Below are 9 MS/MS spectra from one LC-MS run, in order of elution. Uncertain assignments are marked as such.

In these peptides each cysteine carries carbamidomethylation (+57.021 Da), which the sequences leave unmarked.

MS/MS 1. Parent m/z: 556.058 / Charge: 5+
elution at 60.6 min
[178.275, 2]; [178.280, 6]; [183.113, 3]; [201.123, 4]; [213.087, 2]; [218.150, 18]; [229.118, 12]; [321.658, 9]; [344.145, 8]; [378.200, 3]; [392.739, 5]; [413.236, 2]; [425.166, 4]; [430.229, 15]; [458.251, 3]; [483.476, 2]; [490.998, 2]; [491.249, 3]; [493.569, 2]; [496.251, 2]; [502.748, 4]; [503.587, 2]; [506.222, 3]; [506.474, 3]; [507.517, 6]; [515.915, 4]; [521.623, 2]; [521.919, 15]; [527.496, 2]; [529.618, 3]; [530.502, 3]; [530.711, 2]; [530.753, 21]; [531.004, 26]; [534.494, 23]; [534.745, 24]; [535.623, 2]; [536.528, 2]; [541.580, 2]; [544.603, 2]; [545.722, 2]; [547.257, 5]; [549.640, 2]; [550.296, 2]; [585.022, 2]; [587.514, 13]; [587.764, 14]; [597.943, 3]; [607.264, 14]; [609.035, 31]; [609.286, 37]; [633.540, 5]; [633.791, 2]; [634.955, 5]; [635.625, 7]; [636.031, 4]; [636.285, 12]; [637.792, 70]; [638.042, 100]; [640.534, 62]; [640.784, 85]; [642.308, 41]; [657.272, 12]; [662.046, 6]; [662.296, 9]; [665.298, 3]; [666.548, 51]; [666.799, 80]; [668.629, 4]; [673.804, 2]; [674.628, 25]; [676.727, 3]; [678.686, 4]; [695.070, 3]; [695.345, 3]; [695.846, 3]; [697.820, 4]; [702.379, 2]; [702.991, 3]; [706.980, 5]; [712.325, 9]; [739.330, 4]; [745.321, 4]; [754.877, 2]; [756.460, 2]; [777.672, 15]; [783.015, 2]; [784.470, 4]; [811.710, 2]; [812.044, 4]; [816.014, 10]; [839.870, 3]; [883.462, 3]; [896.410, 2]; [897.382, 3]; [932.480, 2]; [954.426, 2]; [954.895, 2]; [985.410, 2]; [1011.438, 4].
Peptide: IDDPTDSKPEDW(ox)DKPEHIPDPDAK
Reliability: 0.20
Also possible: IDDPTDSKPEDWDKPEH(ox)IPDPDAK, 0.05; IDDPTDSKPEDWDKP(ox)EHIPDPDAK, 0.05
The peaks do not settle the modification site.
Measured neutral mass: 2775.254 Da
Fragment ions for the first candidate:
a2 201.123
y2 218.150
b2 229.118
y6++ 321.658
b3 344.145
y7++ 378.200
y4 430.229
y13+++ 521.919
b11++ 607.264
y16+++ 635.625
y6 642.308
b6 657.272
b17+++ 674.628
b18+++ 712.325
b20+++ 783.015
y21+++ 811.710
y21+++ M+1 812.044
b17++ 1011.438

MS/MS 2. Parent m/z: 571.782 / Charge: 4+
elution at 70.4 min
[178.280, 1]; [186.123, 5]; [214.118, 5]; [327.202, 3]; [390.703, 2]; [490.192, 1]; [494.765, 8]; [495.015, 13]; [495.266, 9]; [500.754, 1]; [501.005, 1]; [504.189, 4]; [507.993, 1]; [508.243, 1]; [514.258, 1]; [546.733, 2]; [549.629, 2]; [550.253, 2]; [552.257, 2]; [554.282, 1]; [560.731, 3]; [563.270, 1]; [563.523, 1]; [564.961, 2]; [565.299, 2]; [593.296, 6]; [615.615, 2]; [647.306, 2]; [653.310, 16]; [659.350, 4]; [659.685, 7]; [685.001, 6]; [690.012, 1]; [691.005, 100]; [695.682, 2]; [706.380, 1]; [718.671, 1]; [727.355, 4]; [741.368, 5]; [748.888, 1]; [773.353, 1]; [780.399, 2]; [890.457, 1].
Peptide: NVIIW(kyn)GNHSSTQYPDVNHAK
Reliability: 0.35
Measured neutral mass: 2283.099 Da
Fragment ions:
a2 186.123
b2 214.118
b3 327.202
y7++ 390.703
y15+++ 552.257
y16+++ 615.615
y17+++ 653.310
y18+++ 691.005
y7 780.399

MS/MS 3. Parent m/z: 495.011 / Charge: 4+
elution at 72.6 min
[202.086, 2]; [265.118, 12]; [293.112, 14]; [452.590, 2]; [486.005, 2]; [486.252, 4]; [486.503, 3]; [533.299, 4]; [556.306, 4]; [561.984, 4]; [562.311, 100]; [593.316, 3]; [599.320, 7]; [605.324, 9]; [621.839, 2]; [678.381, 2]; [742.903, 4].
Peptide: YESLELCRPVLQ(deam)QGRK
Reliability: 0.45
Also possible: YESLELCRPVLQQ(deam)GRK, 0.35
The peaks do not settle the modification site.
Measured neutral mass: 1976.015 Da
Fragment ions for the first candidate:
a2 265.118
b2 293.112
y11+++ 452.590
y13+++ 533.299
y14+++ 562.311
y15+++ 605.324
y10++ 621.839
y11++ 678.381
y12++ 742.903

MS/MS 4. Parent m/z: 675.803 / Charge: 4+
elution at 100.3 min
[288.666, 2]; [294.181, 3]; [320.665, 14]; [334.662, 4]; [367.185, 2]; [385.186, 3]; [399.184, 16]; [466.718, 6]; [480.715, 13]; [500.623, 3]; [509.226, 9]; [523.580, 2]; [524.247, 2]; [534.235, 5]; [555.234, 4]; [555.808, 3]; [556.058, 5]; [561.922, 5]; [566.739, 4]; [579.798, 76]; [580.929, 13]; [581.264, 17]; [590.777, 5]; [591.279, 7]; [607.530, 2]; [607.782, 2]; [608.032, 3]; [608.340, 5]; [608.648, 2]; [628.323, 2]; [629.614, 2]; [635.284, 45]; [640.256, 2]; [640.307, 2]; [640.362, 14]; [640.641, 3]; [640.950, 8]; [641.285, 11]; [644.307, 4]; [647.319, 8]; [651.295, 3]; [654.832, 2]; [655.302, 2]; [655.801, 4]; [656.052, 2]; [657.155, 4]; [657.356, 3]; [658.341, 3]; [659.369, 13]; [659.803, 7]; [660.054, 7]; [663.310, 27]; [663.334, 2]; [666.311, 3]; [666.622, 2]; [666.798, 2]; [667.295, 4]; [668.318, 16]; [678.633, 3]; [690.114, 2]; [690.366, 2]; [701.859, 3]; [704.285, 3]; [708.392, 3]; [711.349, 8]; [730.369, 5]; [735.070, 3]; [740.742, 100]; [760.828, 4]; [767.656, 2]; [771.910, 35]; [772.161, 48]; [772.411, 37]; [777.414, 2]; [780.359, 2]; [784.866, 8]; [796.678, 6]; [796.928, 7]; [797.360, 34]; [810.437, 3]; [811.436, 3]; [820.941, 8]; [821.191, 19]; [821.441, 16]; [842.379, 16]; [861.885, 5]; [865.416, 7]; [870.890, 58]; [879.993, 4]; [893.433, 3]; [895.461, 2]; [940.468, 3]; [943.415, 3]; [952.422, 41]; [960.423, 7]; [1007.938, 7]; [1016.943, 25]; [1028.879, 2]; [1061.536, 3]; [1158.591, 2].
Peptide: M(ox)VHNGIEYGDMQLICEAYHLM(diox)K
Reliability: 0.20
Also possible: M(ox)VHNGIEYGDM(diox)QLICEAYHLMK, 0.15
The peaks do not settle the modification site.
Measured neutral mass: 2699.183 Da
Fragment ions for the first candidate:
b6++ 334.662
b7++ 399.184
b8++ 480.715
b9++ 509.226
y12+++ 523.580
b5 555.234
y13+++ 561.922
b10++ 566.739
y14+++ 580.929
y14+++ M+1 581.264
y15+++ 635.284
b6-NH3 651.295
parent-CH4SO++++ 659.803
parent-CH4SO++++ M+1 660.054
b6 668.318
y12++ 784.866
b7 797.360
y13++ 842.379
y14-H2O++ 861.885
y14++ 870.890
y15++ 952.422
b8 960.423
y16-H2O++ 1007.938
y16++ 1016.943

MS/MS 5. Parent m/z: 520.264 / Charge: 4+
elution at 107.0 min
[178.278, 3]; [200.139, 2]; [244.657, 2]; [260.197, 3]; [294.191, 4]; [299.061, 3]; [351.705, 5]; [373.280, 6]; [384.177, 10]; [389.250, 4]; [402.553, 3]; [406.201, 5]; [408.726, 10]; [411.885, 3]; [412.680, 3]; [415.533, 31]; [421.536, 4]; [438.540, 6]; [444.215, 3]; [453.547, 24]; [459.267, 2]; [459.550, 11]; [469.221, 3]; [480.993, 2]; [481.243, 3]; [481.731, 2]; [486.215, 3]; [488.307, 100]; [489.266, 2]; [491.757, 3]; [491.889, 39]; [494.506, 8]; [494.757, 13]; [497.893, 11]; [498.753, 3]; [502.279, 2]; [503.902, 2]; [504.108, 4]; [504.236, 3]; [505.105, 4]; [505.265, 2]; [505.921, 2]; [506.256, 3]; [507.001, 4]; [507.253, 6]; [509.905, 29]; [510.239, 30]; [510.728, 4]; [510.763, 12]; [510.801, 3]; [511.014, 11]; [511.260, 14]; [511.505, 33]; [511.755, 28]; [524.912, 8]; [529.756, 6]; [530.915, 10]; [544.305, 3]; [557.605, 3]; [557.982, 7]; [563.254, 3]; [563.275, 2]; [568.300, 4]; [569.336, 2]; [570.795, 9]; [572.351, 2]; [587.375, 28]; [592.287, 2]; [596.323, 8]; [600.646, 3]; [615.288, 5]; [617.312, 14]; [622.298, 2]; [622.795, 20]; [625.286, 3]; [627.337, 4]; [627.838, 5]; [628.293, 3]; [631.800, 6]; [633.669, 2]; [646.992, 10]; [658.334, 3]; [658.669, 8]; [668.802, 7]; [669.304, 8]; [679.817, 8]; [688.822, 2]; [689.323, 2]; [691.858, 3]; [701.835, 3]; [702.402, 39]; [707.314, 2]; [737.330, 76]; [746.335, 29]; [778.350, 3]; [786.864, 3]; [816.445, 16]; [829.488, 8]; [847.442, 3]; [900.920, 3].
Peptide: ETAHWKPPPW(diox)NDVDILK
Reliability: 0.20
Also possible: ETAHW(diox)KPPPWNDVDILK, 0.20
The peaks do not settle the modification site.
Measured neutral mass: 2077.027 Da
Fragment ions for the first candidate:
y4++ 244.657
y2 260.197
y5++ 294.191
y6++ 351.705
y3 373.280
y7++ 408.726
b10+++ 421.536
b11+++ 459.550
y4 488.307
b12+++ 497.893
b13+++ 530.915
y5 587.375
b10-H2O++ 622.795
b10++ 631.800
b11-H2O++ 679.817
b11++ 688.822
b11++ M+1 689.323
y6 702.402
b12-H2O++ 737.330
b12++ 746.335
b13-H2O++ 786.864
y7 816.445
b15-H2O++ 900.920

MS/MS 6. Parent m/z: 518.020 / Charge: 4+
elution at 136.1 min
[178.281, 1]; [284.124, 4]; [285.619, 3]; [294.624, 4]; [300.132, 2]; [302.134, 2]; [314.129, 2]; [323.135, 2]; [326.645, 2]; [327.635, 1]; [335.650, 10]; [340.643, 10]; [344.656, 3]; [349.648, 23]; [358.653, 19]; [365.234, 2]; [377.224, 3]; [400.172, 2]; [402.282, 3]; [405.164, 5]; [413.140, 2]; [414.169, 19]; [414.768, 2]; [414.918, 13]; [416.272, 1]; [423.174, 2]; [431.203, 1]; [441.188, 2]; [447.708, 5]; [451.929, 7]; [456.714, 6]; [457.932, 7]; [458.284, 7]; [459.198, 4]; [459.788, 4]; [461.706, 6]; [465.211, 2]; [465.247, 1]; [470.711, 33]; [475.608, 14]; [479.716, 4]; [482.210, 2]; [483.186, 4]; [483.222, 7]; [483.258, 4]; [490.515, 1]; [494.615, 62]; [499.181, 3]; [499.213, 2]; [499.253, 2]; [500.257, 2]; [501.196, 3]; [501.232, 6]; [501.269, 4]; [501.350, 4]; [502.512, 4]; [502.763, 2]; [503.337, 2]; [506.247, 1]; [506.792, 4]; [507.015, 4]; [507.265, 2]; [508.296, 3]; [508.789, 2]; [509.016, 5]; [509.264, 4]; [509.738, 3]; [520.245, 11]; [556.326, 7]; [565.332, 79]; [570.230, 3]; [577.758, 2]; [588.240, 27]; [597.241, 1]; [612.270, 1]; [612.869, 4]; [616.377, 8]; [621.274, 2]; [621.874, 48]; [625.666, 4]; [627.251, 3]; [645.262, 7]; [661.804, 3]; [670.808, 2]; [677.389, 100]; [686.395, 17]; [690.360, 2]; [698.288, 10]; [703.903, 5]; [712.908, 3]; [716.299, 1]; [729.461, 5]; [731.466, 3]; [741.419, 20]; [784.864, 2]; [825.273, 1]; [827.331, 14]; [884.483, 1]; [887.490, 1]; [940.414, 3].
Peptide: GHYTEGAE(-h2o)LVDSVLDVVRK
Reliability: 0.85
Modifications: dehydration on E8
Bond coverage: 14 of 18
Measured neutral mass: 2068.051 Da
Order not shown by the fragments: G1-H2, Y3-T4, V17-K19
Fragment ions:
int. VDS-H2O 284.124
b5-H2O++ 285.619
b5++ 294.624
int. VDS 302.134
b6-H2O++ 314.129
b6++ 323.135
b7-H2O++ 349.648
b7++ 358.653
y6++ 365.234
y10+++ 377.224
y3 402.282
b8-H2O++ 405.164
b8++ 414.169
y7++ 414.768
y11+++ 414.918
a4 431.203
b4-H2O 441.188
y12+++ 451.929
y8++ 458.284
b4 459.198
b9-H2O++ 461.706
b9++ 470.711
y13+++ 475.608
y14+++ 494.615
y4 501.350
y9-H2O++ 506.792
b10++ 520.245
y10-H2O++ 556.326
y10++ 565.332
b5-H2O 570.230
b11++ 577.758
b5 588.240
b12-H2O++ 612.270
y11-H2O++ 612.869
y5 616.377
b12++ 621.274
y11++ 621.874
y17+++ 625.666
b6-H2O 627.251
b6 645.262
b13-H2O++ 661.804
b13++ 670.808
y12++ 677.389
parent+++ 690.360
b7-H2O 698.288
y13-H2O++ 703.903
y13++ 712.908
b7 716.299
y6 729.461
y14++ 741.419
b15++ 784.864
b8 827.331
b9 940.414

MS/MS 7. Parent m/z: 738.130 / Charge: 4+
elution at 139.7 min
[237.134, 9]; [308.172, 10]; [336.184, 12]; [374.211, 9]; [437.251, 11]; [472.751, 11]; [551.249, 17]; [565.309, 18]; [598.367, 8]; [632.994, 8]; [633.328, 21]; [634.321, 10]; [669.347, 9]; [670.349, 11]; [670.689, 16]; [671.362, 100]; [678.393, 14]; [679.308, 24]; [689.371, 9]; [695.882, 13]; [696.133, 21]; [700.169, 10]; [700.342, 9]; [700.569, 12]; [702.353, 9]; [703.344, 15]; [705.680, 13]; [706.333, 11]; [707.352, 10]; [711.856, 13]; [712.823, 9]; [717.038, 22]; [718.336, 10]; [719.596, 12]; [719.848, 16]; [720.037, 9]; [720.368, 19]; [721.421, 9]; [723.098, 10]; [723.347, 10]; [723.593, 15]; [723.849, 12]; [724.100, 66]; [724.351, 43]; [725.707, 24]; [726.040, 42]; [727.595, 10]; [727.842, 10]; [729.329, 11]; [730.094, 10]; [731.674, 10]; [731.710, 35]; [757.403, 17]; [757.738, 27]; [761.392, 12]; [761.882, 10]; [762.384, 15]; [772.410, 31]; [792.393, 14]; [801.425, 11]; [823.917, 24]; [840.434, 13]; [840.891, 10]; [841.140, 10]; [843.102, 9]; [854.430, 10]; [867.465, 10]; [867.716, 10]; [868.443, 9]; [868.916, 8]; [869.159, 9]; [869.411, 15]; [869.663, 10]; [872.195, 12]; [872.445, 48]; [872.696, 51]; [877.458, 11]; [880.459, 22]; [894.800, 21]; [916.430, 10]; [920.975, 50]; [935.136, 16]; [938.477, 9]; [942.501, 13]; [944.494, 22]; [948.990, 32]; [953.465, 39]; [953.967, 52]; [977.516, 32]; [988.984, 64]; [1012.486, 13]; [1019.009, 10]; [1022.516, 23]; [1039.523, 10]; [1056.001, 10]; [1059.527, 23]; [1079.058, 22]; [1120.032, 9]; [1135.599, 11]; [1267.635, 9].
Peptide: RVTQILQSPAFREDLECLIQEQM(ox)K selected as M+1
Reliability: 0.45
Measured neutral mass: 2948.491 Da (M+1 peak)
Fragment ions:
y4 551.249
b5 598.367
y5 679.308
b19+++ 757.403
b19+++ M+1 757.738
y6 792.393
b21+++ 843.102
b16++ 942.501
b17++ 1022.516
b18++ 1079.058
b19++ 1135.599

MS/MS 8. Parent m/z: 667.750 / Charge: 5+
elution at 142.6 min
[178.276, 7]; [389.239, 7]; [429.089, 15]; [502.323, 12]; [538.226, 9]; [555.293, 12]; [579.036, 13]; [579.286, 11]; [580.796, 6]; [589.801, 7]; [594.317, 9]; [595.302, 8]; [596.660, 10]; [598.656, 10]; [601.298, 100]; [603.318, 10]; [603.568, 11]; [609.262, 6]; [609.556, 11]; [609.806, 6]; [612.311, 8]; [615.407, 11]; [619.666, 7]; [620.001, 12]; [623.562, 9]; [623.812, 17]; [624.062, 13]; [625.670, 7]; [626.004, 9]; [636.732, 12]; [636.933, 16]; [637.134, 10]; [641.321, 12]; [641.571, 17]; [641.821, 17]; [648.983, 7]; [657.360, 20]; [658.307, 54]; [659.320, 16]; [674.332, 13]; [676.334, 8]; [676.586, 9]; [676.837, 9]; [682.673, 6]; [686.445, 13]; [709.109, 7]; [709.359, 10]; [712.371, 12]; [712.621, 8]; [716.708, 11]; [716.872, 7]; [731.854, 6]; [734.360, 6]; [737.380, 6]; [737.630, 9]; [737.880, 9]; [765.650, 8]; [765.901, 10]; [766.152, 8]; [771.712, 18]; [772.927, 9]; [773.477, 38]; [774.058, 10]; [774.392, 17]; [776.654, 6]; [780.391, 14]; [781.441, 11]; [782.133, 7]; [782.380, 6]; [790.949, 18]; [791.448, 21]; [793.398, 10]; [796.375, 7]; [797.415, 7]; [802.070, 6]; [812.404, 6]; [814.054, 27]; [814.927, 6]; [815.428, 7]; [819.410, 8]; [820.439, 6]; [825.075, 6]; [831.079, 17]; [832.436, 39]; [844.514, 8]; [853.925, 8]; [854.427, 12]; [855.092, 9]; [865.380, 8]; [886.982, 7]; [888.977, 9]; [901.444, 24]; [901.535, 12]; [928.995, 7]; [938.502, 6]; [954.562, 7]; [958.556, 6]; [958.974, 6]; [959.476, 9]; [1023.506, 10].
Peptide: IVVHMAHALKP(ox)GEFGLASICN(deam)GGGGASALLIEK
Reliability: 0.45
Also possible: IVVHM(ox)AHALKPGEFGLASICN(deam)GGGGASALLIEK, 0.35
The peaks do not settle the modification site.
Measured neutral mass: 3333.714 Da
Fragment ions for the first candidate:
y3 389.239
y4 502.323
y13++ 594.317
b17+++ 596.660
y5 615.407
b18+++ 625.670
b18+++ M+1 626.004
y14++ 674.332
y6 686.445
b20+++ 716.708
y7 773.477
b22+++ 774.058
y16++ 774.392
b25+++ 831.079
y8 844.514
y9 901.535
b18-H2O++ 928.995
y10 958.556

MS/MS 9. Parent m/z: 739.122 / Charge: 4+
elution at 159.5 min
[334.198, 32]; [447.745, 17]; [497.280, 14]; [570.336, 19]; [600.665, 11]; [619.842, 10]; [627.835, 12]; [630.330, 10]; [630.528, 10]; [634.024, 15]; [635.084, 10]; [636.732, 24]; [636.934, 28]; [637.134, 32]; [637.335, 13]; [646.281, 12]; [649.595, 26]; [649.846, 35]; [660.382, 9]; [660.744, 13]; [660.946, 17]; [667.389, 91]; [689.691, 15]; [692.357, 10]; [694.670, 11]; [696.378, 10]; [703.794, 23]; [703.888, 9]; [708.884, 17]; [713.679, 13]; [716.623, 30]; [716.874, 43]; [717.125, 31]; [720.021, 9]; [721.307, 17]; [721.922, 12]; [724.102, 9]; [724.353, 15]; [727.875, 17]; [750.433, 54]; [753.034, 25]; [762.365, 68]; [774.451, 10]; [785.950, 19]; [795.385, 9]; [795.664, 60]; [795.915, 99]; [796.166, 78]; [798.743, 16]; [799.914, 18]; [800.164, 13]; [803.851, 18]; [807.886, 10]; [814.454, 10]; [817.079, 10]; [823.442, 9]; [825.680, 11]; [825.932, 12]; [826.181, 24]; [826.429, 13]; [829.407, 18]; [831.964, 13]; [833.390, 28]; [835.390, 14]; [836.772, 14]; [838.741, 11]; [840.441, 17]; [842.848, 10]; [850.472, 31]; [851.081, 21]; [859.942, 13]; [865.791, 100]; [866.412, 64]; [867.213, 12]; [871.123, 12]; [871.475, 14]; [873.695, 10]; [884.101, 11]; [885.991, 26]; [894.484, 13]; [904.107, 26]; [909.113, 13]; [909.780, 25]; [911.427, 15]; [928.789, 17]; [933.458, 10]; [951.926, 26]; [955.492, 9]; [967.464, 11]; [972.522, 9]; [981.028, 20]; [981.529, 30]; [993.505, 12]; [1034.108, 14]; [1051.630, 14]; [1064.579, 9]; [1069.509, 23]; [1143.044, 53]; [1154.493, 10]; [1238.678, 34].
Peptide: unassigned
Measured neutral mass: 2952.459 Da

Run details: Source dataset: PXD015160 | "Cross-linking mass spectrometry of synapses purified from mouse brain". Sample origin: Mus musculus. Experimental condition: material: hippocampal synaptosomes; treatment: DSSO cross-linking. Digestion of the proteins employed trypsin. Instrument and fragmentation method: LTQ Orbitrap, CID.